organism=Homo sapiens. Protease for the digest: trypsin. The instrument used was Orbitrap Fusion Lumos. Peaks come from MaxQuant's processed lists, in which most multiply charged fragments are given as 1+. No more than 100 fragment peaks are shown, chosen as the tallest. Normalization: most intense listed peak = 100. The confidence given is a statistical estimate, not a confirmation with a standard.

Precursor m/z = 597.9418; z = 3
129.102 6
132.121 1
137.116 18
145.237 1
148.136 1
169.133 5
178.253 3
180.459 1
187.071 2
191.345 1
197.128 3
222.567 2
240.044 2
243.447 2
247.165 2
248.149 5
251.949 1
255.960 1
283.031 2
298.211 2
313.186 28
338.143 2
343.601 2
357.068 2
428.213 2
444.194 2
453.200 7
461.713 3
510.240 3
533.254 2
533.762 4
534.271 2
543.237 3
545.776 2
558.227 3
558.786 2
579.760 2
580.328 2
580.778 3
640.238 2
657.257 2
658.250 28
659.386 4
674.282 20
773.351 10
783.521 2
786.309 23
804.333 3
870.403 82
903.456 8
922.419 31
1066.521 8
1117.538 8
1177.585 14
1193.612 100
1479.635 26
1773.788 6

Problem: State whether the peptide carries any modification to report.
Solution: Yes, the peptide bears carbamidomethylation on C2, a heavy SILAC label on R3, a heavy SILAC label on K7 and a heavy SILAC label on R14.

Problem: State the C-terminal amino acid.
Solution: Arginine (R)

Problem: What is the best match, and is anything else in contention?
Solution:
1. SC[+57.0215]R[+10.0083]EDQK[+8.0142]PVMDDQR[+10.0083] [0.99]

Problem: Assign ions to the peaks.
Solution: 169.133 (PV-28 internal) | 197.128 (PV internal) | 313.186 (y2) | 428.213 (y3) | 453.200 (b7-17^2+) | 461.713 (b7^2+) | 510.240 (b8^2+) | 543.237 (y4) | 558.227 (PVMDD internal) | 558.786 (y9-18^2+) | 640.238 (b5-18) | 657.257 (y5-17) | 658.250 (b5) | 674.282 (y5) | 773.351 (y6) | 786.309 (b6) | 870.403 (y7) | 922.419 (b7) | 1117.538 (y9-17) | 1479.635 (b12)

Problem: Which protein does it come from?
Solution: HLA class II histocompatibility antigen gamma chain (CD74, P04233), residues 8 to 21.